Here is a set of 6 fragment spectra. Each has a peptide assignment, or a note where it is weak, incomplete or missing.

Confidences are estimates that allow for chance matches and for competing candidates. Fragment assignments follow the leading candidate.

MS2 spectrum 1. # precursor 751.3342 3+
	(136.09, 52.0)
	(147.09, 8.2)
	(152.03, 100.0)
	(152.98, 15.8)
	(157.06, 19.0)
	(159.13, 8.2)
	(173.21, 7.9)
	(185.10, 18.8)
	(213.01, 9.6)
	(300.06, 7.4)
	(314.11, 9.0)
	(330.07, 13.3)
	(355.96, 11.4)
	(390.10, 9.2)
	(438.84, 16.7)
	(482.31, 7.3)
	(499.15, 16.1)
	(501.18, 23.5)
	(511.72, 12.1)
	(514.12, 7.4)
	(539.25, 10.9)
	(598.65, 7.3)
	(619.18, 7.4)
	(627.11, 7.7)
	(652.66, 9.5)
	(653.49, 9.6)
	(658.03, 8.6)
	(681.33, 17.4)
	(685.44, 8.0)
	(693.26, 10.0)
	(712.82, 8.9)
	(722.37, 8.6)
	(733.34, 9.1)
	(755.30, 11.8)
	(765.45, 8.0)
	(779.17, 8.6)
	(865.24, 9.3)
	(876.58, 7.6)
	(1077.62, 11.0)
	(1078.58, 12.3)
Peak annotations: none
Peptide matches: no reliable match

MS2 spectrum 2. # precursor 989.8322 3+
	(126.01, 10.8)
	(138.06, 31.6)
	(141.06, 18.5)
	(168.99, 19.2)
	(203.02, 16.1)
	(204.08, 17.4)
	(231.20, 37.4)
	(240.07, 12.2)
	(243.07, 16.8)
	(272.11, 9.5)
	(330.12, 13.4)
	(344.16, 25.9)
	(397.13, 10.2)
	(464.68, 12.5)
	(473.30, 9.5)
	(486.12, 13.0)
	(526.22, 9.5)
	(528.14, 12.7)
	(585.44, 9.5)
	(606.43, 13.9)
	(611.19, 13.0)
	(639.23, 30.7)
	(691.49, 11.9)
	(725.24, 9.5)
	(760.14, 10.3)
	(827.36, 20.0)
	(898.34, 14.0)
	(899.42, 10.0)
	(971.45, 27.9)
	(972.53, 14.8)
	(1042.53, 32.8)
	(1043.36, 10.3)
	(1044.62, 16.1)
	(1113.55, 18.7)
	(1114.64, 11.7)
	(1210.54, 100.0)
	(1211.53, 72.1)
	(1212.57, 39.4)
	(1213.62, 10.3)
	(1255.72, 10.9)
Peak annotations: none
Peptide matches: unidentified

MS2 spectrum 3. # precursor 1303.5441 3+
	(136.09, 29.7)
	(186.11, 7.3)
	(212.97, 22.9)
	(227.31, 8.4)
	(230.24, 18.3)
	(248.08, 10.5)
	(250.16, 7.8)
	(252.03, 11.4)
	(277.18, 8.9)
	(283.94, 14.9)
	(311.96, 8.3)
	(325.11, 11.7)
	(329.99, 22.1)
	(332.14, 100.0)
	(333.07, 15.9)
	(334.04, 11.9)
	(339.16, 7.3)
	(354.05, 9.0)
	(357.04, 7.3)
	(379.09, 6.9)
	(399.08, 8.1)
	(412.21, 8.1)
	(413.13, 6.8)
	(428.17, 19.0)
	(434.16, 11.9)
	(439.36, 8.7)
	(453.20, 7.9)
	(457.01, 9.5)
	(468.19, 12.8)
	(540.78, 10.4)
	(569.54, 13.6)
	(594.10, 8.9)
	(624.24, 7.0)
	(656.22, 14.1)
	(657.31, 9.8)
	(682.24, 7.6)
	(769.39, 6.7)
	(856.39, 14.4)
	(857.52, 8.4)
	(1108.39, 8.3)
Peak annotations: none
Peptide matches: unassigned

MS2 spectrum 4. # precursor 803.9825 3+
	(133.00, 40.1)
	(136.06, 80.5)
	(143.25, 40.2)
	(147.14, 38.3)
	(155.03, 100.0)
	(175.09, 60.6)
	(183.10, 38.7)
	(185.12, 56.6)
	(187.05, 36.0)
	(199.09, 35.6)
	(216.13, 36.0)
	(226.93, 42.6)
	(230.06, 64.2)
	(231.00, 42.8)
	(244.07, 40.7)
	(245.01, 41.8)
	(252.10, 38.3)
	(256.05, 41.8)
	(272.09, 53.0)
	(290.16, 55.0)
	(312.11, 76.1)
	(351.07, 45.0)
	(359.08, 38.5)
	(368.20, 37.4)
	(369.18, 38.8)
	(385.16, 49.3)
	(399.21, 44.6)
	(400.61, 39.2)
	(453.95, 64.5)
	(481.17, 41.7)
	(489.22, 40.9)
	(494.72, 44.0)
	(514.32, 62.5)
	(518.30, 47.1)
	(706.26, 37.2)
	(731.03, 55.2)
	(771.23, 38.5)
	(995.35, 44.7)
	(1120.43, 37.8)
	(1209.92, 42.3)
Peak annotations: none
Peptide matches: no reliable match

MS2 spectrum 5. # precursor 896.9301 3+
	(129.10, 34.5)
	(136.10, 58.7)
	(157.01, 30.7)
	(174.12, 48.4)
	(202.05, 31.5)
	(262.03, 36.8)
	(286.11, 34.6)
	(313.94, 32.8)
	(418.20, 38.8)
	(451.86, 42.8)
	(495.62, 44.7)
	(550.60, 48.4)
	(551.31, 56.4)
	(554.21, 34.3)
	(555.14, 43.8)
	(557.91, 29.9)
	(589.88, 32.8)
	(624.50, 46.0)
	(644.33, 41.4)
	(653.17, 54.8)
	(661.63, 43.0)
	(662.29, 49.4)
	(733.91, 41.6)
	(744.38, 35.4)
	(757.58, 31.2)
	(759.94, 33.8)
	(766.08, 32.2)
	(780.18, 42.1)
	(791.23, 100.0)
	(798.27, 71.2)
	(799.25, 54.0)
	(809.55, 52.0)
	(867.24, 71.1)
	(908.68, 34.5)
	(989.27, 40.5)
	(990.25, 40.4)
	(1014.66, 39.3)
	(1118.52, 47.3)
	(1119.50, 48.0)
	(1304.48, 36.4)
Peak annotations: none
Peptide matches: no reliable match

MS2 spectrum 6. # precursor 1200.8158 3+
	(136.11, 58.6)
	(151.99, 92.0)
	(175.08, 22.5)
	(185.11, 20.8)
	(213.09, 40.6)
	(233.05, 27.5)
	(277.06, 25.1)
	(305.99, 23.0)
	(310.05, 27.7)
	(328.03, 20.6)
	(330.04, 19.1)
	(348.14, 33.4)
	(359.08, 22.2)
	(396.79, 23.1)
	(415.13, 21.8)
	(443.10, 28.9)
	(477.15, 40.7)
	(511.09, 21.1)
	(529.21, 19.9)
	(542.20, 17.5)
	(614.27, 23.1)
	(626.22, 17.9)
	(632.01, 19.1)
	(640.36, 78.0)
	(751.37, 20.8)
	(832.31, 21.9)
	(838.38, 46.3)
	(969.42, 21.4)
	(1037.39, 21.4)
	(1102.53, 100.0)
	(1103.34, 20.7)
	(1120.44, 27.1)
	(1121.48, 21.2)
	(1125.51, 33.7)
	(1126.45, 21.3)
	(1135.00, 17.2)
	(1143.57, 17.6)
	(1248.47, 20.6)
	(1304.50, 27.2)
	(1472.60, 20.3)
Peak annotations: none
Peptide matches: no reliable match

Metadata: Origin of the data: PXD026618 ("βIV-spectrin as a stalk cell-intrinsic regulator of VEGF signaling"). Sample source (organism): Mus musculus. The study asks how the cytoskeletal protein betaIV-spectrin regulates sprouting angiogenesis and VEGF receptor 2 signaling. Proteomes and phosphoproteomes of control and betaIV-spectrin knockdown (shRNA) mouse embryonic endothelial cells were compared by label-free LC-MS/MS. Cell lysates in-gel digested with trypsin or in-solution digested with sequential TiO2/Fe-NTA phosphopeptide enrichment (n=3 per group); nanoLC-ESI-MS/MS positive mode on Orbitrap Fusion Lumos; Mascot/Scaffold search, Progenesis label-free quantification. The experiment used Orbitrap Fusion Lumos as its mass spectrometer. Expect fragment mass errors of up to 0.5 m/z.